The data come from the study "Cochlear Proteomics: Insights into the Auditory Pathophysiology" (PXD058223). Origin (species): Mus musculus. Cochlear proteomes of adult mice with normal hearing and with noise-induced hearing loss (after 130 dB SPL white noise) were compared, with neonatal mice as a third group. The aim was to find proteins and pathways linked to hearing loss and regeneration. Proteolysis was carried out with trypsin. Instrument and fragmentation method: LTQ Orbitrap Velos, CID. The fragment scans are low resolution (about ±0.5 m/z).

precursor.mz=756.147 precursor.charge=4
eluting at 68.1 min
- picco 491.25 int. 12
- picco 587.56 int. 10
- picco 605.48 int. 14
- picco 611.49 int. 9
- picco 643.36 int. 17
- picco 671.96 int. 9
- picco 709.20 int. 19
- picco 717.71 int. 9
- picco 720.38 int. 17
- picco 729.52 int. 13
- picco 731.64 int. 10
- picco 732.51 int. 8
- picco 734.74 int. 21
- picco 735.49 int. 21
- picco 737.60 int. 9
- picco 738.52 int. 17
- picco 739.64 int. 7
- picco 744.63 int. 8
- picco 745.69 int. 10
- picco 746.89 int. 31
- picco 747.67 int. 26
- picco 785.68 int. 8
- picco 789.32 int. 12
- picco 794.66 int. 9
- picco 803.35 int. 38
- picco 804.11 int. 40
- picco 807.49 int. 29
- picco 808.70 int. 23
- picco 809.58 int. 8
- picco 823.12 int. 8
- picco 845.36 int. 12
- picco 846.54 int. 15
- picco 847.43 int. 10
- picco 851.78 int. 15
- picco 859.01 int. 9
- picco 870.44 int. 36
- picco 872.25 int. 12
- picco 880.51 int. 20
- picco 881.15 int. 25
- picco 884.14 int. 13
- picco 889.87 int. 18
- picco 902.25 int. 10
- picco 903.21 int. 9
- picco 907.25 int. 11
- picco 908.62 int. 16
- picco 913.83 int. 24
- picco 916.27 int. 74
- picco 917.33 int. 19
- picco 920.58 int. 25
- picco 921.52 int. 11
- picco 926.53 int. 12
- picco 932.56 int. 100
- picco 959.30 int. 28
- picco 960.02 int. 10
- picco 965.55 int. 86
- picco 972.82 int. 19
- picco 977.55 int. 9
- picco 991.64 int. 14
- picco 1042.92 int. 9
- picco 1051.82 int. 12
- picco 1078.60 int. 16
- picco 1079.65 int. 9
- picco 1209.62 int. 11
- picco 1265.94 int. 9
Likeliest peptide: KVADALASAAGHLD[+57.0215]DLPGALSALSDLHAHK [low, 40%]; alternatively KVADALASAAGHLDD[+57.0215]LPGALSALSDLHAHK [very low, 15%]; alternatively KVADALASAAGH[+57.0215]LDDLPGALSALSDLHAHK [very low, 15%]
The doubt is over which residue is modified.
Precursor neutral mass: 3020.559 Da
Fragment annotation under the best match: y5 (605.48) | y6 (720.38) | b15^2+ (746.89) | b16^2+ (803.35) | y7 (807.49) | y16^2+ (823.12) | y26^3+ (870.44) | b18^2+ or b10-H2O (880.51) | b19^2+ (916.27) | y8 (920.58) | y8 isotope (921.52) | y28^3+ (932.56) | y18^2+ or y29^3+ (965.55) | b20^2+ (972.82) | y9 (991.64) | b22^2+ (1051.82) | y10 (1078.60) | y10 isotope (1079.65) | b26^2+ (1265.94)